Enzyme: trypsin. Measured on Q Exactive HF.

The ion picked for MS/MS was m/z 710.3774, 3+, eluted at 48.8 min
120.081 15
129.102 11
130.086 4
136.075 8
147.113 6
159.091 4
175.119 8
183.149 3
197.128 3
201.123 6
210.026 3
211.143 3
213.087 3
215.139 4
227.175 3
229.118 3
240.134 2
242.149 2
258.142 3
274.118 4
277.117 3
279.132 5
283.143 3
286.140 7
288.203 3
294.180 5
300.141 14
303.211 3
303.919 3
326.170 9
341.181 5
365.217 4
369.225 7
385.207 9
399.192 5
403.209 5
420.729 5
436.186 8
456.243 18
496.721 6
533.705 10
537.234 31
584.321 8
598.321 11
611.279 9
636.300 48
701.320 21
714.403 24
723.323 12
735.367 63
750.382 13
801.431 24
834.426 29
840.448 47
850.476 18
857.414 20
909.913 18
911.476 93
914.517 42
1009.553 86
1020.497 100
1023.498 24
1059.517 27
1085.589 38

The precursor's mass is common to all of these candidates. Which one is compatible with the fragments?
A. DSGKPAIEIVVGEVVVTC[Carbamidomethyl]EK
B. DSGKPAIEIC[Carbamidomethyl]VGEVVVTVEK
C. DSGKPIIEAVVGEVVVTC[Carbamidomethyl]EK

DSGKPIIEAVVGEVVVTC[Carbamidomethyl]EK, labeled C. b and y ions matched in the spectrum: 9 for A, 3 for B and 12 for C.

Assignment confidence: confident, 99%
Peak identities: 147.113 = y1; 436.186 = y3; 537.234 = y4; 636.300 = y5; 735.367 = y6; 834.426 = y7; 1020.497 = y9; 598.321 = b6; 840.448 = b8; 420.729 = b8++; 911.476 = b9; 456.243 = b9++; 129.102 = y1-H2O; 130.086 = y1-NH3; 258.142 = y2-H2O; 183.149 = internal PI-CO; 201.123 = internal VT; 211.143 = internal PI; 227.175 = internal II; 229.118 = internal EV; 286.140 = internal VGE; 385.207 = internal VVGE